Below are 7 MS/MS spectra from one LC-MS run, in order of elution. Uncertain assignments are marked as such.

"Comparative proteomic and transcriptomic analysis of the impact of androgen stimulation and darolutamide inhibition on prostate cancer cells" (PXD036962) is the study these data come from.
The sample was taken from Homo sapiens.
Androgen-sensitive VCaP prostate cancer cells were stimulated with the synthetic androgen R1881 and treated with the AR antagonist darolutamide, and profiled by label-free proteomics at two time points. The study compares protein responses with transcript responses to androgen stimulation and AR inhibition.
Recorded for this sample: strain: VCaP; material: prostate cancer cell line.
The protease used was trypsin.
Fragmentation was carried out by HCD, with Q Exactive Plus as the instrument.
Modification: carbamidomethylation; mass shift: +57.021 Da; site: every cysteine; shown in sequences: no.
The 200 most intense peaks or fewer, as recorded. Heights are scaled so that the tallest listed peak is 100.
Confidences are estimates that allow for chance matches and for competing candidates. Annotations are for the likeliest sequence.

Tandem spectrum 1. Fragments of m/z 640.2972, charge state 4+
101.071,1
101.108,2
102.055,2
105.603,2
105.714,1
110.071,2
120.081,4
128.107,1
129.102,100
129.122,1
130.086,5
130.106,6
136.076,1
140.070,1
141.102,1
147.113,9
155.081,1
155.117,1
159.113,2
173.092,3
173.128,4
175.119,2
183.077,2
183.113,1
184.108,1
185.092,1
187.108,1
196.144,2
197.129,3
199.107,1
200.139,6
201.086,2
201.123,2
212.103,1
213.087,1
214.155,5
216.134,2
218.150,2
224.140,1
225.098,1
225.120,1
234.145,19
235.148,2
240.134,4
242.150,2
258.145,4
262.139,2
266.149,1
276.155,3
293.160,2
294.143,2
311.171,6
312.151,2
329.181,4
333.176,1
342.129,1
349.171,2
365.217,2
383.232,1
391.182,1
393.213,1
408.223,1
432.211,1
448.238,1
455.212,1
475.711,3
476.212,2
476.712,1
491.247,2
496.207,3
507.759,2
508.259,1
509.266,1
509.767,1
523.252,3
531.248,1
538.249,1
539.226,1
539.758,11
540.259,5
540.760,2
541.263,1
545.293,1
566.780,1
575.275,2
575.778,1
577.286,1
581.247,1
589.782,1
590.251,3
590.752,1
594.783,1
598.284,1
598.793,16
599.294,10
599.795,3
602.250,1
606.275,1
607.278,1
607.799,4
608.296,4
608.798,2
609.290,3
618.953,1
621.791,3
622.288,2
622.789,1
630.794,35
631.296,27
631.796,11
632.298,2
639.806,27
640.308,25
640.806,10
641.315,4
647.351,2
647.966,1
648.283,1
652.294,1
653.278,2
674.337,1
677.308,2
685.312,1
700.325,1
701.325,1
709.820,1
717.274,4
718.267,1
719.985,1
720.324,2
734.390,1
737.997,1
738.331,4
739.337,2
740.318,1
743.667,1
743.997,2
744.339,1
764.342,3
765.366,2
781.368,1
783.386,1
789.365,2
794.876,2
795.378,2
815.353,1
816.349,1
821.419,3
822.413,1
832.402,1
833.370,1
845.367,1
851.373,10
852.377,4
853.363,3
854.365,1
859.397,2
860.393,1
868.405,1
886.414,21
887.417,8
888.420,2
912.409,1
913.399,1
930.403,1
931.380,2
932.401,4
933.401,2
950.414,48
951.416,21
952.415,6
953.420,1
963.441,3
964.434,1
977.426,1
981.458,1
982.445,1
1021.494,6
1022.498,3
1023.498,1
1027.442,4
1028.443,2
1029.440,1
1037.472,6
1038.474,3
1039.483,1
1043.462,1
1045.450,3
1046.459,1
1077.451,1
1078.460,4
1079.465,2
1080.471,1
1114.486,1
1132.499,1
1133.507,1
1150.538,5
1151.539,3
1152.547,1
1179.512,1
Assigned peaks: 129.102 (y1-H2O), 147.113 (y1), 130.106 (y1-H2O isotope), 311.171 (b3-H2O), 130.086 (y1-NH3), 258.145 (y2-H2O), 329.181 (b3), 276.155 (y2), 110.071 (Imm-H), 789.365 (y7), 794.876 (y14 2+), 720.324 (y19 3+ isotope), 743.997 (y20 3+ isotope), 795.378 (y14 2+ isotope), 101.108 (Imm-K), 859.397 (y15 2+), 102.055 (Imm-E), 743.667 (y20 3+), 1132.499 (b21-H2O 2+), 212.103 (b2-H2O), 618.953 (y16 3+), 594.783 (y10 2+), 719.985 (y19 3+), 577.286 (y5), 213.087 (b2-NH3), 685.312 (b13 2+), 391.182 (y3), 709.820 (y12 2+), 598.284 (b6-H2O), 647.966 (y17 3+), 101.071 (a1)
Proposed sequence: QTVATDSHEGLTENREPDSVDEK via the M+1 peak [fairly confident]
Backbone bonds with an ion: 13 of 22

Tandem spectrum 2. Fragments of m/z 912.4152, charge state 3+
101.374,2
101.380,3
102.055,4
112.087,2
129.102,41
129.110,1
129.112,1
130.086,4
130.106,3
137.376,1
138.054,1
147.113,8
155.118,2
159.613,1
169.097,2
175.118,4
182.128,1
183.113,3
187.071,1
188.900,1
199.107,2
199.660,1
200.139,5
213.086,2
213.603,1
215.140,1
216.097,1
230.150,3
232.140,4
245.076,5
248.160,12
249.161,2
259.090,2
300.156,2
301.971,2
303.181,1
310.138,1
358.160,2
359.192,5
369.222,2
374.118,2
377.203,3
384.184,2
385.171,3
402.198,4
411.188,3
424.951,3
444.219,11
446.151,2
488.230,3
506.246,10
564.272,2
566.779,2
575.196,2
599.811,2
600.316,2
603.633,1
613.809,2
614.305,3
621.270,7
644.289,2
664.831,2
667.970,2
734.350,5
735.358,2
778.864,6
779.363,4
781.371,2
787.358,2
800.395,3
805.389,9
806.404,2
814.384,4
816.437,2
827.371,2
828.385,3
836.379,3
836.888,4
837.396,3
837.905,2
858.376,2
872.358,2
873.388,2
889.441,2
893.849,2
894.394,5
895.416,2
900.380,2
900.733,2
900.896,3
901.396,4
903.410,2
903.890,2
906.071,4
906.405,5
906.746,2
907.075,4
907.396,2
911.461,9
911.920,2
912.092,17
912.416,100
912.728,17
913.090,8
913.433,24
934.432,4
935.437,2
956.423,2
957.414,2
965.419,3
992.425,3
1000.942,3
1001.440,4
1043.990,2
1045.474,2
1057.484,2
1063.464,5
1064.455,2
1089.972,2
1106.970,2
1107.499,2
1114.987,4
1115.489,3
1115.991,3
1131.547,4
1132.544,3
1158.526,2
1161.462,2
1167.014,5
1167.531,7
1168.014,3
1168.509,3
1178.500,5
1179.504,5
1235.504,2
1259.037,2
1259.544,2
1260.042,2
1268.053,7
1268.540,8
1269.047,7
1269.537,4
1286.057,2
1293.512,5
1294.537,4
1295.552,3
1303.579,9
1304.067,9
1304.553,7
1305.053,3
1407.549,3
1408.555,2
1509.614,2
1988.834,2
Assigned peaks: 129.102 (y1-H2O), 248.160 (y2), 506.246 (y4), 1303.579 (y24 2+), 805.389 (y7), 147.113 (y1), 1268.053 (y23 2+), 621.270 (y5), 778.864 (b15 2+), 1063.464 (y9), 734.350 (y6), 1179.504 (b22 2+), 906.405 (prec-H2O 3+ isotope), 359.192 (y3-H2O), 200.139 (b2), 245.076 (internal-DE), 1178.500 (y10), 1167.014 (y21 2+), 1293.512 (y11), 1001.440 (b19 2+ isotope), 402.198 (b4), 906.071 (prec-H2O 3+), 130.086 (y1-NH3), 102.055 (Imm-E), 836.888 (b16 2+ isotope), 779.363 (b15 2+ isotope), 901.396 (b17 2+ isotope), 934.432 (y8), 1294.537 (b24 2+), 907.075 (prec-H2O 3+ 3rd isotope), 1114.987 (b21 2+), 836.379 (b16 2+), 183.113 (b2-NH3), 1000.942 (b19 2+), 488.230 (y4-H2O), 230.150 (y2-H2O), 965.419 (b18 2+), 377.203 (y3), 800.395 (b8), 837.396 (b16 2+ 2nd isotope), 1115.489 (b21 2+ isotope), 992.425 (b19-NH3 2+), 1115.991 (b21 2+ 2nd isotope), 385.171 (b4-NH3), 900.896 (b17 2+), 1407.549 (y12), 1057.484 (b20 2+), 1408.555 (y12 isotope), 906.746 (prec-H2O 3+ 2nd isotope), 1259.544 (y23-H2O 2+ isotope), 1235.504 (b23-NH3 2+), 956.423 (b18-H2O 2+), 837.905 (b16 2+ 3rd isotope), 735.358 (y6 isotope), 613.809 (b12 2+), 1260.042 (y23-H2O 2+ 2nd isotope), 935.437 (y8 isotope), 1259.037 (y23-H2O 2+), 300.156 (internal-ALD), 1158.526 (y21-NH3 2+), 1161.462 (y10-NH3), 1045.474 (y9-H2O), 1286.057 (b24-NH3 2+), 564.272 (b11 2+), 827.371 (b16-H2O 2+), 384.184 (b4-H2O), 446.151 (internal-TNDD), 644.289 (b7), 374.118 (internal-DEE), 358.160 (internal-LDE), 112.087 (Imm-R-NH3), 259.090 (internal-EE), 249.161 (y2 isotope), 216.097 (internal-TN), 129.112 (Imm-R), 182.128 (b2-H2O)
Proposed sequence: KASN(+0.98)GNARPETVTNDDEEALDEETK via the M+1 peak [fairly confident]
Backbone bonds with an ion: 19 of 24

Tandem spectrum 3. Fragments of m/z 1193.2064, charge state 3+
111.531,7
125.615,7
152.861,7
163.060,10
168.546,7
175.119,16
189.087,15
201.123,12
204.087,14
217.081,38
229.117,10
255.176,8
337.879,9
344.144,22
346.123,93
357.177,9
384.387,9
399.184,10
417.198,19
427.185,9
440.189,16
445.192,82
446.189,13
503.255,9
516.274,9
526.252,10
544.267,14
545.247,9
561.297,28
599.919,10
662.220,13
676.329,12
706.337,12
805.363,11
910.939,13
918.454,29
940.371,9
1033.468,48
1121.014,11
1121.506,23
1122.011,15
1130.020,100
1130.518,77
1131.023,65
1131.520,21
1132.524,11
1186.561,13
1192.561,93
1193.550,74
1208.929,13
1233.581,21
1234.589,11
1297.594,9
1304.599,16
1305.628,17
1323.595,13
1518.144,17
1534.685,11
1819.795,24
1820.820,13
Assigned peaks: 1130.020 (y21 2+), 346.123 (b3), 445.192 (b4), 1130.518 (y21 2+ isotope), 1131.023 (y21 2+ 2nd isotope), 1033.468 (y8), 217.081 (b2), 918.454 (y7), 561.297 (y4), 1121.506 (y21-NH3 2+), 344.144 (internal-DEV), 1131.520 (y21 2+ 3rd isotope), 1233.581 (y10), 417.198 (a4), 440.189 (internal-PGGNN), 175.119 (y1), 1122.011 (y21-NH3 2+ isotope), 189.087 (a2), 544.267 (b5), 1186.561 (y22 2+), 676.329 (y5), 201.123 (internal-TV), 1121.014 (y21-H2O 2+), 1234.589 (y10 isotope), 805.363 (y6), 229.117 (internal-EV), 526.252 (b5-H2O), 427.185 (b4-H2O)
Proposed sequence: TDEVVSDQTDDIPGGNNPSTTEATVDLEDEKER via the M+1 peak [fairly confident]
Backbone bonds with an ion: 13 of 32

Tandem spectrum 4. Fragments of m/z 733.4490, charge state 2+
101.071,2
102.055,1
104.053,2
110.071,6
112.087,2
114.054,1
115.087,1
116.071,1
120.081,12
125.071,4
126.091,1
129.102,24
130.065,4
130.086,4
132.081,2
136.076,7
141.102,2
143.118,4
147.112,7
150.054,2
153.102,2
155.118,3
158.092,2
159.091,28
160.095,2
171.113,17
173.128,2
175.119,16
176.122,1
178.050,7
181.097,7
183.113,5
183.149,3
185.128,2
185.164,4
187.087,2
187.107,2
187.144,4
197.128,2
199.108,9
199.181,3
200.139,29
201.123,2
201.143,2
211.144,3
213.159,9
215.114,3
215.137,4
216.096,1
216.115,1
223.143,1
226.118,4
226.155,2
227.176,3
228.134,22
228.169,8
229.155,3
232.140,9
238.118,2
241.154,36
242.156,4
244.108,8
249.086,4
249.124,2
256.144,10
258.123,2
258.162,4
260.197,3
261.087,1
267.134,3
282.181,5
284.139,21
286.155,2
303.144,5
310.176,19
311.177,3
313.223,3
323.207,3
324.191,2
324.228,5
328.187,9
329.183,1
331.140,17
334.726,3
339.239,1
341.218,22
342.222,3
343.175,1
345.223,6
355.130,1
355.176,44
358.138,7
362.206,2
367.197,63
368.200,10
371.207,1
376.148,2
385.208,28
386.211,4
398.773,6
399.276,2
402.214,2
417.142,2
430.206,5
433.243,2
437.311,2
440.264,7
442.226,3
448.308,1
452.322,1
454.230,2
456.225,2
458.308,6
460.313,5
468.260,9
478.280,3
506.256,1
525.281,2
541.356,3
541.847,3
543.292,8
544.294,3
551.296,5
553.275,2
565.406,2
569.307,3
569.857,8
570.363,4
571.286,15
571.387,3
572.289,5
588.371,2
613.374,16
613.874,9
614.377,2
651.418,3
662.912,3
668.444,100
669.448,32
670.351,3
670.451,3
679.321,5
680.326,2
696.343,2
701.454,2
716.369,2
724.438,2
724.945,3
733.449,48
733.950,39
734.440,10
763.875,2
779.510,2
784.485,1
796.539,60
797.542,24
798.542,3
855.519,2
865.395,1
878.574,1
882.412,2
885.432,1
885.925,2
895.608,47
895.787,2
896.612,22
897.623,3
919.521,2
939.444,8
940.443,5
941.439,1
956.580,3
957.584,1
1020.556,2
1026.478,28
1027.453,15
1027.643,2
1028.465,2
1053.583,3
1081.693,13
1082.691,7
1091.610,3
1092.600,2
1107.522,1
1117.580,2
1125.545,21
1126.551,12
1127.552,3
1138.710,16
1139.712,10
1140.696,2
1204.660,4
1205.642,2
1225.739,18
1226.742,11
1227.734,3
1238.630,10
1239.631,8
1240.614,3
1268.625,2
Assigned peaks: 668.444 (y6), 367.197 (b4-H2O), 796.539 (y7), 733.449 (prec 2+), 895.608 (y8), 733.950 (prec 2+ isotope), 241.154 (b2), 669.448 (y6 isotope), 385.208 (b4), 159.091 (Imm-W), 797.542 (y7 isotope), 896.612 (y8 isotope), 310.176 (b3-H2O), 1225.739 (y11), 171.113 (internal-IG), 331.140 (internal-SGW), 1138.710 (y10), 175.119 (y1), 613.374 (y11 2+), 571.286 (b5), 1081.693 (y9), 1226.742 (y11 isotope), 1139.712 (y10 isotope), 368.200 (b4-H2O isotope), 232.140 (y2), 328.187 (b3), 213.159 (a2), 613.874 (y11 2+ isotope), 569.857 (y10 2+), 543.292 (a5), 244.108 (internal-GW), 228.169 (internal-VK), 1082.691 (y9 isotope), 345.223 (y3), 458.308 (y4), 398.773 (y7 2+), 324.228 (internal-PII), 572.289 (b5 isotope), 430.206 (internal-VSGW), 386.211 (b4 isotope), 570.363 (y10 2+ isotope), 143.118 (internal-IG-CO), 242.156 (b2 isotope), 258.162 (internal-WV-CO), 571.387 (y5), 670.451 (y6 2nd isotope), 183.149 (internal-PI-CO), 897.623 (y8 2nd isotope), 798.542 (y7 2nd isotope), 215.114 (y2-NH3), 311.177 (b3-H2O isotope), 724.945 (prec-H2O 2+ isotope), 662.912 (y12 2+), 199.181 (internal-II-CO), 334.726 (y6 2+), 227.176 (internal-II), 211.144 (internal-PI), 544.294 (a5 isotope), 670.351 (b6), 651.418 (y6-NH3), 724.438 (prec-H2O 2+), 399.276 (y7 2+ isotope), 286.155 (internal-WV), 614.377 (y11 2+ 2nd isotope), 158.092 (y1-NH3), 553.275 (b5-H2O), 112.087 (Imm-R-NH3), 160.095 (Imm-W isotope), 779.510 (y7-NH3), 187.107 (internal-VS), 437.311 (internal-PIII), 226.155 (internal-KP), 878.574 (y8-NH3), 339.239 (internal-KPI), 452.322 (internal-KPII), 223.143 (b2-H2O), 176.122 (y1 isotope), 448.308 (y8 2+), 216.115 (internal-GW-CO), 343.175 (internal-GWV)
Proposed sequence: (+27.99)-LVSGWVKPIIIGR [fairly confident]
Backbone bonds with an ion: 12 of 12

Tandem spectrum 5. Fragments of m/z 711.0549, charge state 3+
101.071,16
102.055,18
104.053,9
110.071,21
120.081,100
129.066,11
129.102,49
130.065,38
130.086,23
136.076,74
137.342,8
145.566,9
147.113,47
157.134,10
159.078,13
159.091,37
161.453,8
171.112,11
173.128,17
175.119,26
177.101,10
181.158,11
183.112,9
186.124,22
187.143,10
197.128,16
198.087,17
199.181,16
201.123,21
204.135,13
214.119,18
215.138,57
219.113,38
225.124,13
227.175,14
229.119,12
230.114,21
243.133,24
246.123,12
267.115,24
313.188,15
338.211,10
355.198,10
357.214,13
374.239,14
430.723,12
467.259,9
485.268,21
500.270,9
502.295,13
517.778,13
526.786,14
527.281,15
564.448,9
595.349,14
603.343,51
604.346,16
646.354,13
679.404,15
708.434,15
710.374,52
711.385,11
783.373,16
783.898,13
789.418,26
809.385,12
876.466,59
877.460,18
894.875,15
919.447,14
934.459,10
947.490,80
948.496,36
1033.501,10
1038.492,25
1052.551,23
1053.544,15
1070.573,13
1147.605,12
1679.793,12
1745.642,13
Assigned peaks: 947.490 (y8), 215.138 (a2), 603.343 (y5), 129.102 (y1-H2O), 147.113 (y1), 159.091 (Imm-W), 948.496 (y8 isotope), 789.418 (y6), 243.133 (b2), 1052.551 (b9-H2O), 130.086 (y1-NH3), 485.268 (y4-NH3), 102.055 (a1), 604.346 (y5 isotope), 101.071 (Imm-Q), 708.434 (b6-H2O), 527.281 (b9-NH3 2+), 595.349 (b5-H2O), 526.786 (b9-H2O 2+), 374.239 (y3), 225.124 (b2-H2O), 357.214 (y3-NH3), 502.295 (y4), 1070.573 (b9), 1147.605 (y10), 338.211 (b3-H2O), 500.270 (internal-KELE)
Proposed sequence: ELIKELEQSLASWTQNLK via the M+1 peak [confident]
Backbone bonds with an ion: 9 of 17

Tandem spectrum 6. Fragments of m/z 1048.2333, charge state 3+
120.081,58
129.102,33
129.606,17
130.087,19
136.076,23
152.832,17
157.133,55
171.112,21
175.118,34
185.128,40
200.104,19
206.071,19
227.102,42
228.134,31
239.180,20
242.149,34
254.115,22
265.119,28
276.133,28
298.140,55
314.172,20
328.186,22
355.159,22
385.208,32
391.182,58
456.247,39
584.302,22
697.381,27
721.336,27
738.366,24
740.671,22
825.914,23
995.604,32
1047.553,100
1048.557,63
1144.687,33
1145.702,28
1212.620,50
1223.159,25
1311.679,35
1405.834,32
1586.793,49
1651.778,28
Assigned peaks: 157.133 (a2), 1586.793 (y14-CH4SO), 185.128 (b2), 456.247 (b5), 129.102 (y1-H2O), 385.208 (b4), 697.381 (b7), 721.336 (y6), 1223.159 (y21 2+), 825.914 (y14 2+), 584.302 (b6), 328.186 (internal-IDV), 314.172 (b3), 130.087 (y1-NH3)
Proposed sequence: ALEAAQIIIDVLQLPM(+15.99)SKEELVEESQTK via the M+1 peak [fairly confident]
Backbone bonds with an ion: 8 of 27

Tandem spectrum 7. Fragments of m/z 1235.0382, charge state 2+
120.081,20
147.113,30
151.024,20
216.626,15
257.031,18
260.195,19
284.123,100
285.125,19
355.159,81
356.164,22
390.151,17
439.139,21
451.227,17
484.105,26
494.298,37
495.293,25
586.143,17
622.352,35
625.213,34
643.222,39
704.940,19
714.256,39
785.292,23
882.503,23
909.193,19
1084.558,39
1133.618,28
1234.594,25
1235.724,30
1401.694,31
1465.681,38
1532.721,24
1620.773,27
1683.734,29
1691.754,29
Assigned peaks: 284.123 (internal-PGE), 355.159 (internal-PGEA), 643.222 (b6), 1084.558 (y9), 714.256 (b7), 1465.681 (y12), 494.298 (y4), 622.352 (y5), 625.213 (b6-H2O), 1401.694 (y12-CH4SO), 147.113 (y1), 785.292 (b8), 882.503 (y7), 356.164 (internal-PGEA isotope), 439.139 (b4-H2O), 120.081 (Imm-F), 285.125 (internal-PGE isotope), 260.195 (y2)
Proposed sequence: EDDPGEAASMSM(+15.99)FSDFLQSFLK via the M+1 peak [leaning]; else EDDPGEAASM(+15.99)SMFSDFLQSFLK via the M+1 peak [doubtful]